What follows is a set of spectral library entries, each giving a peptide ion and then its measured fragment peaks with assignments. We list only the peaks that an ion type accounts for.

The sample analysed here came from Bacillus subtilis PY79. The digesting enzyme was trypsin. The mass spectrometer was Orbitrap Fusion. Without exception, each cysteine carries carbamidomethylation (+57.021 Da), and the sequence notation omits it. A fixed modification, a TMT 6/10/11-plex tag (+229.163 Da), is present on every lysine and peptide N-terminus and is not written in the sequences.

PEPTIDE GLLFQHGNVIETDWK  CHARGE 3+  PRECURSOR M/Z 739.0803
110.072 62 immonium H
120.081 21 immonium F
230.171 100 cleaved tag
376.277 57 y1
400.277 22 b2
491.789 19 b7^2
513.362 52 b3
562.357 50 y2
660.430 48 b4
677.385 11 y3
760.494 16 a5
778.431 19 y4
788.489 76 b5
907.475 25 y5
925.540 22 b6
1020.560 15 y6
1068.618 23 a8
1096.614 57 b8
1167.687 11 a9
1195.681 11 b9
Probability: 99%

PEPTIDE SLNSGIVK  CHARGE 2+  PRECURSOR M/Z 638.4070
230.171 100 cleaved tag
289.208 10 a1
317.203 29 b1
376.277 47 y1
402.293 11 a2
430.288 15 b2
475.345 25 y2
544.331 14 b3
603.368 7 a4
631.363 10 b4
645.452 12 y4
688.385 30 b5
732.484 10 y5
773.474 8 a6
801.469 27 b6
Probability: 99%

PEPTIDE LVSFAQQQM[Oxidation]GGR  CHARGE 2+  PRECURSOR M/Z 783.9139
158.093 11 y1-NH3
175.119 11 y1
230.171 100 cleaved tag
289.163 16 y3
315.260 42 a1
343.255 66 b1
372.200 6 y4-CH4SO
414.329 12 a2
442.324 37 b2
529.356 33 b3
648.430 18 a4
658.414 12 b4-H2O
676.425 38 b4
747.462 41 b5
756.377 9 y7-CH4SO
827.414 21 y8-CH4SO
847.526 8 a6
875.521 38 b6
974.483 17 y9-CH4SO
1003.579 23 b7
1061.514 65 y10-CH4SO
1160.582 71 y11-CH4SO
1566.830 10 precursor
Probability: 99%

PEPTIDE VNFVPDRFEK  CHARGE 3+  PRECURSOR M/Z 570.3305
120.081 8 immonium F
230.171 34 cleaved tag
301.245 6 a1
329.240 6 b1
376.277 29 y1
443.283 13 b2
505.320 6 y2
562.357 10 a3
590.352 22 b3
652.382 6 y3
689.420 13 b4
791.464 6 y4-NH3
808.489 21 y4
901.500 6 b6
1003.543 17 y6-NH3
1020.569 11 y6
1380.746 15 y9
1708.985 100 precursor
Probability: 99%

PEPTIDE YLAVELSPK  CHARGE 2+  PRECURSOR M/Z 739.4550
136.076 4 immonium Y
230.171 100 cleaved tag
300.156 3 internal AVE
365.240 27 a1
376.277 26 y1
393.235 61 b1
413.241 3 internal LAVE
473.330 93 y2
478.324 13 a2
506.319 51 b2
542.352 3 y3-H2O
549.362 7 a3
560.362 32 y3
577.357 66 b3
648.430 6 a4
673.447 17 y4
676.425 36 b4
777.472 10 a5
784.479 5 y5-H2O
802.489 17 y5
805.468 68 b5
901.558 12 y6
918.552 25 b6
972.595 15 y7
977.589 5 a7
987.573 6 b7-H2O
1005.585 18 b7
1085.679 9 y8
Probability: 99%

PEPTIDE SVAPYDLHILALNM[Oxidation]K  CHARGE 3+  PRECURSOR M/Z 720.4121
110.071 54 immonium H
223.156 6 internal LH-CO
230.171 20 cleaved tag
251.151 8 internal LH
317.203 5 b1
364.235 3 internal LHI
376.151 10 internal PYD
376.277 13 y1
416.271 11 b2
459.314 46 a3
487.309 40 b3
523.312 8 y2
584.360 3 b4
747.426 5 b5
862.452 100 b6
947.541 4 a7
975.535 73 b7
1084.600 9 a8
1112.597 23 b8
Probability: 99%